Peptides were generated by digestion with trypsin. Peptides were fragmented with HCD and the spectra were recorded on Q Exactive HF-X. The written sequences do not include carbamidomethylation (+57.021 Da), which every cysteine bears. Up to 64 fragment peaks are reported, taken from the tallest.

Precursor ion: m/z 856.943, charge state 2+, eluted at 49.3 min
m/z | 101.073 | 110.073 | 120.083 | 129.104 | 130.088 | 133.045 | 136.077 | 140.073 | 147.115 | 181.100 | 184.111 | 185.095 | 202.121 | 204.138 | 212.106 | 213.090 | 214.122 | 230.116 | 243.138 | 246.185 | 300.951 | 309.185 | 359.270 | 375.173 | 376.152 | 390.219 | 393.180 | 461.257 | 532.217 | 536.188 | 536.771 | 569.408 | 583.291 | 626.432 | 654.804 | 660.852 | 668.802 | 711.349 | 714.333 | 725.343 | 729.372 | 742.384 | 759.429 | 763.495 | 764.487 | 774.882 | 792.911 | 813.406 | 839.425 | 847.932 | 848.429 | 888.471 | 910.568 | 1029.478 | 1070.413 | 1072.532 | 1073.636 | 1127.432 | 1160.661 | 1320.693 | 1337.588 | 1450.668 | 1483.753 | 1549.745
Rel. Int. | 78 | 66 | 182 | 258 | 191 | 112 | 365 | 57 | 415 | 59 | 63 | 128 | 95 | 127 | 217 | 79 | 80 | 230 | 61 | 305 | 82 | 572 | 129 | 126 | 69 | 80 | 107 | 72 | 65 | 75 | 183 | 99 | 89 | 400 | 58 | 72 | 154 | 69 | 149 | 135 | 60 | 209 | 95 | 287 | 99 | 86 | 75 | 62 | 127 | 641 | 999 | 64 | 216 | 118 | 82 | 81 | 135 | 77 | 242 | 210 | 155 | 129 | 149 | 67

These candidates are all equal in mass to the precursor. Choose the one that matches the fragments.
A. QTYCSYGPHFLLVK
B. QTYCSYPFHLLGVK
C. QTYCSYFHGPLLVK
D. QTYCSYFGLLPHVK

Option C. Matched b and y ions per candidate: 13 for A, 12 for B, 16 for C and 13 for D.

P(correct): 99%
Annotation: a1 = 101.07, Imm-H = 110.07, Imm-F = 120.08, y1-H2O = 129.10, y1-NH3 = 130.09, Imm-C(cam) = 133.05, Imm-Y = 136.08, y1 = 147.12, a2 = 202.12, b2-H2O = 212.11, b2-NH3 = 213.09, b2 = 230.12, y2 = 246.19, y3 = 359.27, b3-H2O = 375.17, b3-NH3 = 376.15, b3 = 393.18, b4-NH3 = 536.19, y5 = 569.41, y6 = 626.43, y11²⁺ = 660.85, b11-H2O²⁺ = 668.80, b12-H2O²⁺ = 725.34, y12²⁺ = 742.38, y7 = 763.50, b13-H2O²⁺ = 774.88, y13²⁺ = 792.91, prec-H2O²⁺ = 847.93, prec-NH3²⁺ = 848.43, y8 = 910.57, b8-NH3 = 1070.41, y9 = 1073.64, b9-NH3 = 1127.43, y10 = 1160.66, y11 = 1320.69, b11-NH3 = 1337.59, b12-NH3 = 1450.67, y12 = 1483.75, b13-NH3 = 1549.75